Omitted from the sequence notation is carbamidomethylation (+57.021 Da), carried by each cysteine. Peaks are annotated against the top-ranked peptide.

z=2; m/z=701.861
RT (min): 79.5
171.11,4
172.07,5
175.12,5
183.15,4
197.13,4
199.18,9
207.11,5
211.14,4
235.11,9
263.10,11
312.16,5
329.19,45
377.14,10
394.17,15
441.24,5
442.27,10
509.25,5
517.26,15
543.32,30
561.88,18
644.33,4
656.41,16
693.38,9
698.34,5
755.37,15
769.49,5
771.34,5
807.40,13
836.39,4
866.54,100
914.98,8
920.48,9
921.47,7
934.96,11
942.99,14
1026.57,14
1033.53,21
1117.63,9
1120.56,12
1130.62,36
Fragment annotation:
m/z 175.12: y1 +R
m/z 329.19: y3 +PG
m/z 442.27: y4 +I
m/z 543.32: y5 +T
m/z 656.41: y6 +L
m/z 769.49: y7 +L
m/z 866.54: y8 +P
m/z 1026.57: y9 +C
m/z 263.10: b2 +FD
m/z 377.14: b3 +N
m/z 312.16: y3-NH3
m/z 235.11: a2
m/z 183.15: int PL-CO
m/z 211.14: int PL
Assignment: FDNCPLLTIPGR
Chance of being right: 99%
Mods: only the fixed ones
Taxon: Homo sapiens
Precursor neutral mass: 1401.707 Da
Residues whose order the peaks leave open: F1-D2, P10-G11

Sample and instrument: Biological source: Homo sapiens. Recorded for this sample: strain: NB4; material: cells; medium: RPMI-1640; method: label-free nanoLC-MS/MS, Q Exactive, Top10 HCD. The technique used to fragment the peptides was HCD.